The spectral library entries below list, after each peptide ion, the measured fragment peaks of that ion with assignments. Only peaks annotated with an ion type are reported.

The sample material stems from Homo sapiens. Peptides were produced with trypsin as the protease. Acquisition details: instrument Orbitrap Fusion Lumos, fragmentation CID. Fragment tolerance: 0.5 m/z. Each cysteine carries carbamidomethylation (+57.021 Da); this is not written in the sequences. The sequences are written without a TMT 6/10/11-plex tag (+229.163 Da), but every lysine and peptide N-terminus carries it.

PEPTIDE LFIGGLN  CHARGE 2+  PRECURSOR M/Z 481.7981
-----
moz=830.60, i=100.0, ann=b6;
moz=717.47, i=22.3, ann=b5;
moz=473.04, i=15.4, ann=prec-H2O++;
moz=603.45, i=13.7, ann=b3;
moz=660.48, i=7.5, ann=b4;
moz=360.22, i=7.3, ann=y4;
moz=490.37, i=5.7, ann=b2;
moz=343.25, i=3.8, ann=b1;
moz=246.13, i=3.2, ann=y2;
moz=303.22, i=2.3, ann=y3;
moz=620.31, i=1.3, ann=y6
-----
Assignment confidence: fairly confident, 95%

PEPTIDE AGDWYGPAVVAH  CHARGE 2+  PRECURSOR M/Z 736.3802
-----
moz=1316.74, i=100.0, ann=b11;
moz=1245.70, i=63.3, ann=b10;
moz=1146.64, i=55.0, ann=b9;
moz=1047.60, i=33.3, ann=b8;
moz=473.31, i=30.5, ann=b3;
moz=999.61, i=26.9, ann=y9;
moz=879.47, i=23.0, ann=b6;
moz=822.49, i=18.6, ann=b5;
moz=727.42, i=12.9, ann=prec-H2O++;
moz=650.40, i=9.3, ann=y7;
moz=659.33, i=9.2, ann=b4;
moz=326.21, i=8.7, ann=y3;
moz=227.11, i=8.6, ann=y2;
moz=1317.74, i=6.9, ann=b11 iso1;
moz=1246.60, i=4.6, ann=b10 iso1;
moz=593.34, i=4.1, ann=y6;
moz=1118.61, i=3.7, ann=a9;
moz=632.36, i=2.8, ann=y7-H2O;
moz=301.21, i=2.7, ann=b1;
moz=813.46, i=2.5, ann=y8;
moz=425.30, i=2.5, ann=y4;
moz=1147.62, i=2.2, ann=b9 iso1;
moz=794.55, i=2.1, ann=a5;
moz=660.31, i=2.0, ann=b4 iso1
-----
Assignment confidence: confident, 99%